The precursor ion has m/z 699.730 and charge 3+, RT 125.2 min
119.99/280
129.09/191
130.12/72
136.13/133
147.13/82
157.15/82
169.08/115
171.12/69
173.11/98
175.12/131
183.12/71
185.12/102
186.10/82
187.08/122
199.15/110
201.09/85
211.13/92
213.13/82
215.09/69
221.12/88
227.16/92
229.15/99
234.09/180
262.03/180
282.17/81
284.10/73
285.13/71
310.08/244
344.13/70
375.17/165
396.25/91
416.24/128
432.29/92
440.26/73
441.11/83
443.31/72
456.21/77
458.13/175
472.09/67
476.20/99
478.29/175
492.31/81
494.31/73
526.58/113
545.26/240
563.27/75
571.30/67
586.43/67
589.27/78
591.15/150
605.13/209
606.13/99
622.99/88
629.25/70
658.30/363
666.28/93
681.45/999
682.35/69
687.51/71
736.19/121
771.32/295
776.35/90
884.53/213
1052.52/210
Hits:
- NFLTFIPPDPALILEQLR, firm, 99%
Chemical formula: C100H157N23O26
Share of listed intensity explained: 45%
Organism: Salmonella phage
Neutral mass: 2096.168 Da
Order taken from the database: N1-F2, F5-I6, P7-D9, Q16-L17
Labelled peaks:
119.99,imm(F)
175.12,y1
234.09,a2
262.03,b2
375.17,b3
416.24,y3
458.13,b4-H2O
476.20,b4
478.29,y8^2+
545.26,y4
658.30,y5
681.45,y12^2+
771.32,y6
884.53,y7
1052.52,y9

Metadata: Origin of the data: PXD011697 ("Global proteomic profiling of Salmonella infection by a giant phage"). Organism(s): Salmonella phage SPN3US. Conditions of this sample: material: cells; medium: M9CA medium with glucose. Digestion of the proteins employed trypsin. MS used: Orbitrap Fusion Lumos. The fragment scans are low resolution (about ±0.5 m/z).